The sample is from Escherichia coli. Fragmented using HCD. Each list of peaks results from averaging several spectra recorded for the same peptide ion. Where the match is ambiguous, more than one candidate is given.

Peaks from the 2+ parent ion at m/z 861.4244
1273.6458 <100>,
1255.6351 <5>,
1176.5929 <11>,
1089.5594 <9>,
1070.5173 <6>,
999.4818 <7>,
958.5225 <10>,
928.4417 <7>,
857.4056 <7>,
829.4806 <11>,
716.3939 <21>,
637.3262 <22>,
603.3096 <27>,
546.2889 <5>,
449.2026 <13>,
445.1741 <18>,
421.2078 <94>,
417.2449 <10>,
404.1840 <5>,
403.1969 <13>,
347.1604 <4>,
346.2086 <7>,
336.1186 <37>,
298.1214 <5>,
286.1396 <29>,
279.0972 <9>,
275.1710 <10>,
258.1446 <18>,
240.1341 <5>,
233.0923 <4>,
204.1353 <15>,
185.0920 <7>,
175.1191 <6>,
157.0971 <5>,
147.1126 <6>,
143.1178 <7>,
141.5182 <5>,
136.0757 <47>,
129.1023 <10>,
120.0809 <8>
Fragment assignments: y1 at 147.1126, y2 at 204.1353, y3 at 275.1710, y4 at 346.2086, y5 at 417.2449, y6 at 546.2889, y7 at 603.3096, y8 at 716.3939, y9 at 829.4806, y10 at 958.5225, y11 at 1089.5594, y13 at 1273.6458, y13²⁺ at 637.3262, b2 at 279.0972, b3 at 336.1186, b4 at 449.2026, y1-H2O at 129.1023, y3-NH3 at 258.1446, y13-H2O at 1255.6351, a4 at 421.2078, int. PS-CO at 157.0971, int. PS at 185.0920, int. N(deam)GI at 286.1396, int. PSME at 445.1741, imm. Y at 136.0757
Top candidate: YN(deam)GIPSMEILGEAAAGK - 0.99
PTMs: deamidation on N2 | Calculated monoisotopic mass: 1720.8342 Da | Protein's organism: Escherichia coli | Order not fixed by the main ion series: Y1-N2, P5-S6